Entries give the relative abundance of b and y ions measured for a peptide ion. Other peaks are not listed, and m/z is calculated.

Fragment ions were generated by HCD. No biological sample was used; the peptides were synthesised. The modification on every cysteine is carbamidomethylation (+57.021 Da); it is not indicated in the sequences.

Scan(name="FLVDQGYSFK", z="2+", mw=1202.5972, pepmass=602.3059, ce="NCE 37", masses=[147.113,261.160,294.181,360.228,381.213,475.255,544.277,601.298,729.357,844.384,943.452,1056.536], heights=[0.320,1.000,0.380,0.020,0.760,0.010,0.200,0.400,0.320,0.510,0.510,0.070], assignment=["y1","b2","y2","b3","y3","b4","y4","y5","y6","y7","y8","y9"])

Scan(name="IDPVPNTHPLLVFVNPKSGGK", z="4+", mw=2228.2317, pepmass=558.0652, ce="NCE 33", masses=[147.113,204.134,229.118,261.156,287.171,326.171,344.193,348.188,393.727,452.606,467.261,476.283,498.293,516.795,542.793,569.990,573.336,602.340,629.880,635.363,678.406,687.378,746.935,786.447,797.459,854.481,903.007,933.515,952.541,1032.584,1145.668,1258.752,1355.805], heights=[0.047,0.012,0.612,0.059,0.118,0.047,0.106,0.224,0.094,0.071,0.165,0.082,0.012,0.071,0.012,0.047,0.835,1.000,0.024,0.047,0.306,0.506,0.082,0.341,0.071,0.082,0.859,0.459,0.012,0.224,0.118,0.035,0.294], assignment=["y1","y2","b2","y3","y6 2+","b3","y7 2+","y4","y8 2+","y13 3+","y9 2+","y5","y14 3+","y10 2+","b10 2+","y16 3+","y6","y17 3+","y12 2+","y18 3+","y13 2+","y7","y14 2+","y8","y15 2+","y16 2+","y17 2+","y9","y18 2+","y10","y11","y12","y13"])

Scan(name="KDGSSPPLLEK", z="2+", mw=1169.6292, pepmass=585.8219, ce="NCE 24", masses=[147.113,244.129,276.155,301.151,335.164,388.183,389.239,391.706,448.248,475.215,502.324,512.769,572.267,599.376,669.320,696.429,782.404,783.461,870.493,895.488,927.515,1024.531,1042.542], heights=[0.280,0.230,0.280,0.040,0.030,0.050,0.130,0.020,0.050,0.180,0.020,0.050,0.030,0.080,0.010,0.430,0.200,0.150,0.070,0.320,0.460,0.340,1.000], assignment=["y1","b2","y2","b3","b7 2+","b4","y3","b8 2+","b9 2+","b5","y4","b10 2+","b6","y5","b7","y6","b8","y7","y8","b9","y9","b10","y10"])

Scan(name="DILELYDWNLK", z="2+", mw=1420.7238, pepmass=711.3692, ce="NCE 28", masses=[147.113,229.118,260.197,342.202,374.240,471.245,476.250,560.319,584.329,597.314,675.346,747.392,838.409,862.419,951.493,1048.499,1080.536,1193.620,1275.626], heights=[0.050,0.780,0.040,0.330,0.120,0.440,0.030,0.190,0.120,0.140,0.300,0.030,1.000,0.020,0.950,0.020,0.790,0.480,0.020], assignment=["y1","b2","y2","b3","y3","b4","y7 2+","y4","b5","y9 2+","y5","b6","y6","b7","y7","b8","y8","y9","b10"])

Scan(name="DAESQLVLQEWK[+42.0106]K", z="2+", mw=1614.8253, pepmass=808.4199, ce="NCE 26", masses=[147.113,187.071,316.114,317.218,403.146,503.298,531.205,607.351,632.340,644.289,650.867,743.357,760.399,856.441,873.483,972.551,984.500,1085.635,1113.542,1213.694,1300.726,1469.727], heights=[0.200,0.240,0.310,0.240,0.100,0.240,0.160,0.020,0.290,0.380,0.020,0.370,0.440,0.120,1.000,0.840,0.050,0.580,0.060,0.170,0.250,0.020], assignment=["y1","b2","b3","y2","b4","y3","b5","y9 2+","y4","b6","y10 2+","b7","y5","b8","y6","y7","b9","y8","b10","y9","y10","b12"])